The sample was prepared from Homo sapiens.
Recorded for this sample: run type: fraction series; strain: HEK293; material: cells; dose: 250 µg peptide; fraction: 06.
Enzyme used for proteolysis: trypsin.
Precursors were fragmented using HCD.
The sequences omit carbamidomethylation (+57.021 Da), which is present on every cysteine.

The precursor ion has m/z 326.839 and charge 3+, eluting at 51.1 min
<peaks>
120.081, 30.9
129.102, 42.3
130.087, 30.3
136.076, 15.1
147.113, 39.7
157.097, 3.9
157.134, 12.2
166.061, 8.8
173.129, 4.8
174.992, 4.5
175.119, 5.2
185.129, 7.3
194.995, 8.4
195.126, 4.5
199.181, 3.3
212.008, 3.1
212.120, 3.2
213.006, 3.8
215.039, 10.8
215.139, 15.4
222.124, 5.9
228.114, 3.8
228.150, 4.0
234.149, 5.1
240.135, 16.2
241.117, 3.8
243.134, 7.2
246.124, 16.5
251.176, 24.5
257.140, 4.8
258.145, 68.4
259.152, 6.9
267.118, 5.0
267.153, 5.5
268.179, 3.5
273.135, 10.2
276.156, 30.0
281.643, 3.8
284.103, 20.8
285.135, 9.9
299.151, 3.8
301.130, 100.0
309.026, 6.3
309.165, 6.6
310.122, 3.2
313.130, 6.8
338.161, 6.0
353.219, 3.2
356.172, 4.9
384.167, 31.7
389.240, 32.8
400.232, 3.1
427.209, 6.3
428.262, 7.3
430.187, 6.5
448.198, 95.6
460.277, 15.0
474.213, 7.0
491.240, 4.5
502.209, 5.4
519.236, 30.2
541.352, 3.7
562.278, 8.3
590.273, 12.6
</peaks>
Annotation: 147.113 [y1], 276.156 [y2], 389.240 [y3], 195.126 [y3++], 460.277 [y4], 301.130 [b2], 448.198 [b3], 519.236 [b4], 590.273 [b5], 129.102 [y1-H2O], 130.087 [y1-NH3], 258.145 [y2-H2O], 430.187 [b3-H2O], 273.135 [a2], 491.240 [a4], 562.278 [a5], 157.134 [internal AL-CO], 185.129 [internal AL], 215.139 [internal LE-CO], 243.134 [internal LE], 257.140 [internal HF-CO], 285.135 [internal HF], 356.172 [internal HFA], 427.209 [internal HFAA], 120.081 [imm(F)], 136.076 [imm(Y)]
Proposed peptide: YHFAALEK, probability 99%
Mods: none
Share of listed intensity explained: 70%
Cleavages seen: 6 of 7
Protein match: CWF19-like protein 1 (CWF19L1, Q69YN2)
Taxon: Homo sapiens
Measured neutral mass: 977.495 Da
Order not fixed by the main ion series: Y1-H2